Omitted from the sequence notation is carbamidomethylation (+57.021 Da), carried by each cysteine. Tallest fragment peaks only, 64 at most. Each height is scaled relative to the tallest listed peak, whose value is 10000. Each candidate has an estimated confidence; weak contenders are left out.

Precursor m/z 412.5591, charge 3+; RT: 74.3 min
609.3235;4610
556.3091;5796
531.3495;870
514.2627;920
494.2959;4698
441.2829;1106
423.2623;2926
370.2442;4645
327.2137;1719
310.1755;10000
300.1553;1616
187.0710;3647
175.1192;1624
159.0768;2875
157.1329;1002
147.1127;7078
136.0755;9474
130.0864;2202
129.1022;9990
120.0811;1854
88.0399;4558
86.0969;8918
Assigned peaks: 147.11 y1 | 310.18 y2 | 423.26 y3 | 494.30 y4 | 609.32 y5 | 370.24 b3 | 441.28 b4 | 556.31 b5 | 129.10 y1-H2O | 130.09 y1-NH3 | 159.08 int(AD-CO) | 187.07 int(AD) | 300.16 int(LAD) | 86.10 imm L/I | 88.04 imm D | 136.08 imm Y
Candidate sequences:
#1 KQLADADALYK (confidence 0.99)
Mods: none | Precursor error: -0.2 ppm | Bond coverage: 8 of 10 | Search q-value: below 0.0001 | From protein: Signal recognition particle receptor FtsY (ftsY, Q88CR9) | Location: 255-265

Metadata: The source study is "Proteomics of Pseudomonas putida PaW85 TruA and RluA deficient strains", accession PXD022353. Sample: Pseudomonas putida KT2440. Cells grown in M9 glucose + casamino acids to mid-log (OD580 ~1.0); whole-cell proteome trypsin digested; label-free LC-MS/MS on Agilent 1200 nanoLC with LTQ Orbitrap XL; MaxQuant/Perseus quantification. Sample conditions: strain: PaW85 (KT2440 isogenic); material: whole cells; genotype: wild type; medium: M9 glucose + casamino acids; time: mid-log phase. Cleaved with trypsin. Source instrument: LTQ Orbitrap XL.